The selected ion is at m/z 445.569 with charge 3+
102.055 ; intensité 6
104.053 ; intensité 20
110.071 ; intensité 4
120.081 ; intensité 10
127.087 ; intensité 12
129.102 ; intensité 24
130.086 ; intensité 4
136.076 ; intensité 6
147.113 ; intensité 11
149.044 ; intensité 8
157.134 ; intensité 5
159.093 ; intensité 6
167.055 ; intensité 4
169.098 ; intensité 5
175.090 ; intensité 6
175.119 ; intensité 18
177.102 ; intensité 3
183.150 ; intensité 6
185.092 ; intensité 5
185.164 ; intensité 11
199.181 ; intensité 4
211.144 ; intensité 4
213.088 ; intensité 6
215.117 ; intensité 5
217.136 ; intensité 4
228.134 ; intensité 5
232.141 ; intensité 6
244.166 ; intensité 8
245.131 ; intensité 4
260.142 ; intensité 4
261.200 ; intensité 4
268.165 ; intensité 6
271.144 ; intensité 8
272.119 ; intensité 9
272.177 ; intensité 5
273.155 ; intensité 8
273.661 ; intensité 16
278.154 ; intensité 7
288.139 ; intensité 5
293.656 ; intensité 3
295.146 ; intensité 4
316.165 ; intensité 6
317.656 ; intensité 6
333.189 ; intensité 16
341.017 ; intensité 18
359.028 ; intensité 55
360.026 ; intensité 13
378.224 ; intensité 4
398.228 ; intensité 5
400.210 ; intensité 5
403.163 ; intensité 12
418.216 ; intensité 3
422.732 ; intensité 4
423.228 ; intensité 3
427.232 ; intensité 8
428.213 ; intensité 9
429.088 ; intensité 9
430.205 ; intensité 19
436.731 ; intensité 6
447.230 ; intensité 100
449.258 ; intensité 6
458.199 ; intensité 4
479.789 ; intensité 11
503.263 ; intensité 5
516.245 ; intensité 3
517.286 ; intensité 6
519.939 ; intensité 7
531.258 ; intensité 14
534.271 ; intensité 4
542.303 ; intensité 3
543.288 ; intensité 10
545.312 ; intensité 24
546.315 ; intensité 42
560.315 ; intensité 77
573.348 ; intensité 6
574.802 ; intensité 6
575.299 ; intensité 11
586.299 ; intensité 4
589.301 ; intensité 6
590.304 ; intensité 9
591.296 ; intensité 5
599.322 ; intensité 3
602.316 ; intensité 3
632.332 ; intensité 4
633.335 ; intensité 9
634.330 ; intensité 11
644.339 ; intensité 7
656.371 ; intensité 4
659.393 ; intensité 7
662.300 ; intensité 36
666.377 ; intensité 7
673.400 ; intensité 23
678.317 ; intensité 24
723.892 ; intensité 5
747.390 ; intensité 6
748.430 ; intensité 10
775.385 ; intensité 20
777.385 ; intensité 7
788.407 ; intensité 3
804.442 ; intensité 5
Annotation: y1 +R at 175.119, y2 +G at 232.141, y3 +T at 333.189, y4 +N at 447.230, y5 +I at 560.315, y6 +I at 673.400, y7 +M at 804.442, b2 +MK at 260.142, b5 +DGV at 531.258, b6 +M at 662.300, b7 +I at 775.385, y2-NH3 at 215.117, y3-NH3 at 316.165, y4-NH3 at 430.205, y5-H2O at 542.303, y5-NH3 at 543.288, y6-NH3 at 656.371, a5 at 503.263, a7 at 747.390, internal GVM at 288.139, internal DGVM at 403.163, M immonium at 104.053
Call: MKDGVMIINTGR
Chance of being right: 0.99
Molecular formula: C55H99N17O17S2
Calculated monoisotopic mass: 1333.6846 Da
Intensity explained: 39%
Backbone bonds with an ion: 8 of 11
Protein: 2,3-bisphosphoglycerate-dependent phosphoglycerate mutase (gpmA, B2UQ72)
Protein's organism: Akkermansia muciniphila
Measured neutral mass: 1333.685 Da
Residues the ladder does not order: M1-K2, D3-V5

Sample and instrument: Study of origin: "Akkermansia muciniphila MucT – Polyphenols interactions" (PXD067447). The biological material was derived from Akkermansia muciniphila ATCC BAA-835. Conditions of this sample: strain: MucT (ATCC BAA-835); material: cells; medium: basal medium; treatment: vehicle control; time: 12 h. Digest: trypsin. Recorded with HCD fragmentation (instrument: Orbitrap Exploris 480).